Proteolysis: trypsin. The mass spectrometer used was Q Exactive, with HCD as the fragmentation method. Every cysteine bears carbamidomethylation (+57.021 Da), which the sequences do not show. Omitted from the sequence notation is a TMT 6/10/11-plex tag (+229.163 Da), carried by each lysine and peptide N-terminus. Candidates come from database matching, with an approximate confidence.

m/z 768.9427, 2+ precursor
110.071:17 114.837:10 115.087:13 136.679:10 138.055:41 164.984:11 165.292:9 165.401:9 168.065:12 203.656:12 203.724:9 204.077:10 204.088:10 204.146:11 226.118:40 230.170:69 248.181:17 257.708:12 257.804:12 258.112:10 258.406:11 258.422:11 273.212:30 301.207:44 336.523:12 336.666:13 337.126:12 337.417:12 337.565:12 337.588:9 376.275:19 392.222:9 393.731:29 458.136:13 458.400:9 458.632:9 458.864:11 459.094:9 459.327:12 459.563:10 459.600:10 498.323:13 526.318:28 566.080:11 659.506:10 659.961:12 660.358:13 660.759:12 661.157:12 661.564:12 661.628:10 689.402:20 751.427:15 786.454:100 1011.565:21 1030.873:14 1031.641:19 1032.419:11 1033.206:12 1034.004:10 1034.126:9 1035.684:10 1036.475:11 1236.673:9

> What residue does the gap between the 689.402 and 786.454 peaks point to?
The gap is 97.052, which matches proline (P), residue mass 97.053.

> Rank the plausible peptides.
#1 APQPQPPSEK (confidence 98%)

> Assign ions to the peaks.
230.170 intact tag, 273.212 a1, 301.207 b1, 376.275 y1, 393.731 y5++, 498.323 a3, 526.318 b3, 689.402 y4, 751.427 b5, 786.454 y5, 1011.565 y7, 1236.673 y9

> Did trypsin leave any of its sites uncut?
It has none.

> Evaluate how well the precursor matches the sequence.
m/z (calc) = 768.9429; error = -0.3 ppm.

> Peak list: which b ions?
b1, b3 and b5.

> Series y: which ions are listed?
y1, y4, y5, y7 and y9.